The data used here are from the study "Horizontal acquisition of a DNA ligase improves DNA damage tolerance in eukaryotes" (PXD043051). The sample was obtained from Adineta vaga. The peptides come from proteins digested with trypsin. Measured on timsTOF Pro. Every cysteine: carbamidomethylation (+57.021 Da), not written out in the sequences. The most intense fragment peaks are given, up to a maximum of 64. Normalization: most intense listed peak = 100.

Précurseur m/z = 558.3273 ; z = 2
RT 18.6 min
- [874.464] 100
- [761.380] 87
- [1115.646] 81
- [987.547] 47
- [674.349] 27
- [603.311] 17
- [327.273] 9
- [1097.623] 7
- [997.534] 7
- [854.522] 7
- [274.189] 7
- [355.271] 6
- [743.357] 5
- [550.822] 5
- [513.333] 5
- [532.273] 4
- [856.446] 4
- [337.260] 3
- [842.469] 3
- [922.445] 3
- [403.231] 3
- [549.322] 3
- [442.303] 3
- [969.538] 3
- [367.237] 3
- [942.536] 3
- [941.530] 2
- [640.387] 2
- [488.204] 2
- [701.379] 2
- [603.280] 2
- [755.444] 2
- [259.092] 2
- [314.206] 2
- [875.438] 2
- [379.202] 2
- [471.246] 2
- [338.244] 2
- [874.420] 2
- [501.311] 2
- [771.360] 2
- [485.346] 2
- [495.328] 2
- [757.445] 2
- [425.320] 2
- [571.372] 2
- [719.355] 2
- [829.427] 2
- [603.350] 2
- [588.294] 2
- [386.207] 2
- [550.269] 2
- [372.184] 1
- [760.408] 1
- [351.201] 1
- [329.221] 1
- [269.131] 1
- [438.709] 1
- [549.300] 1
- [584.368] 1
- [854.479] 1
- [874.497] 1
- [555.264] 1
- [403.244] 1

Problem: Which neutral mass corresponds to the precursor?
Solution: The expression (m/z − 1.00728) × 2 evaluates to 1114.640 Da.

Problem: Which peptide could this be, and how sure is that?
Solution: KLISAAEEVR
Confidence in the match: high, 99%

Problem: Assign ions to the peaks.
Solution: 259.092 is int EE, 274.189 is y2, 314.206 is int LIS, 327.273 is a3, 337.260 is b3-H2O, 338.244 is b3-NH3, 355.271 is b3, 372.184 is y7-H2O++, 386.207 is y3-NH3, 403.231 is y3, 442.303 is b4, 495.328 is b5-H2O, 532.273 is y4, 549.322 is precursor-H2O++, 603.311 is y5, 674.349 is y6, 761.380 is y7, 842.469 is b8, 856.446 is y8-H2O, 874.464 is y8, 941.530 is b9, 942.536 is b9 isotope, 969.538 is y9-H2O, 987.547 is y9, 1115.646 is precursor

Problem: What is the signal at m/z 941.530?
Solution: Identity of m/z 941.530: b9 - the first 9 residues (KLISAAEEV), charge 1+.

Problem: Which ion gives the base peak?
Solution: Identity of m/z 874.464: y8 - the last 8 residues (ISAAEEVR), charge 1+.

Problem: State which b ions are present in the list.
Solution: b3, b4, b8 and b9.

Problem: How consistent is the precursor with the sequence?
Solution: The theoretical m/z is 558.3246, which gives an error of +4.9 ppm.